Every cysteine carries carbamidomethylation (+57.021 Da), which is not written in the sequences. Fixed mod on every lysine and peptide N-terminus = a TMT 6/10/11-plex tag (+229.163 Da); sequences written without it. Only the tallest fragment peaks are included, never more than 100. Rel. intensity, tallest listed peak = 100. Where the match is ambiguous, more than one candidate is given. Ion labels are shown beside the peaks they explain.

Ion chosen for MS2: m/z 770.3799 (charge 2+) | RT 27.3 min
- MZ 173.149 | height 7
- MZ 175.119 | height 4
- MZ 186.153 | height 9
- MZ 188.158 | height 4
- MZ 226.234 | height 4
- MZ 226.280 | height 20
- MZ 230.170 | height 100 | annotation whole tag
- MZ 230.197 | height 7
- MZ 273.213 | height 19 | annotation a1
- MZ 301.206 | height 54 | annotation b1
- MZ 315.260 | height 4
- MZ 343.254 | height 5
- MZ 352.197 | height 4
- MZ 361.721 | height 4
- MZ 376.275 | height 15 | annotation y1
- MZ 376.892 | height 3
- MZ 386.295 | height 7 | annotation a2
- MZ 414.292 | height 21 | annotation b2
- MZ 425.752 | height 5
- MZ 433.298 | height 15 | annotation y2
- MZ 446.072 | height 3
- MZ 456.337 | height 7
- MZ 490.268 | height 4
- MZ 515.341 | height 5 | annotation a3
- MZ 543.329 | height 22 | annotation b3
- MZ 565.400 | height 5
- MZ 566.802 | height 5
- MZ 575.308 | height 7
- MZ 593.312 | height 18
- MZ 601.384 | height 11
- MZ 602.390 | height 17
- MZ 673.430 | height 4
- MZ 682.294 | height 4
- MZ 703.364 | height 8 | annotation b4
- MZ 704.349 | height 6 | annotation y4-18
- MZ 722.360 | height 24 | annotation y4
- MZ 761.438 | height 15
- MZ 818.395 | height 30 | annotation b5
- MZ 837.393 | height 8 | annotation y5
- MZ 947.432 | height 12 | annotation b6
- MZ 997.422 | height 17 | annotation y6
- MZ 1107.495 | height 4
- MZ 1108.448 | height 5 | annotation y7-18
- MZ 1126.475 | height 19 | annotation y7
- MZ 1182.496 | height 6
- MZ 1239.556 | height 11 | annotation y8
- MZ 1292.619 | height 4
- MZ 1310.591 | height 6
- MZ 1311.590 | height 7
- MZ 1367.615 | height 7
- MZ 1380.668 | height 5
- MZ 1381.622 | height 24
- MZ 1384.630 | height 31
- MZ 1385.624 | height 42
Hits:
1. AIECDECGK | near certain, 99%
Mods: only the fixed ones
Molecular formula: C57[13C]8H108N14[15N]2O22S2
Monoisotopic mass: 1538.7475 Da
Precursor mass error: -1.4 ppm
Cleavages seen: 8 of 8
Neutral mass: 1538.745 Da

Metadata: Sample source (organism): Homo sapiens. Sample conditions: strain: SaOS-2; material: osteosarcoma cells; tmt mix: MST4 overexpression and empty vector control, three replicates each. Proteolysis was carried out with trypsin. The spectra come from Orbitrap Fusion, and fragmentation was by HCD.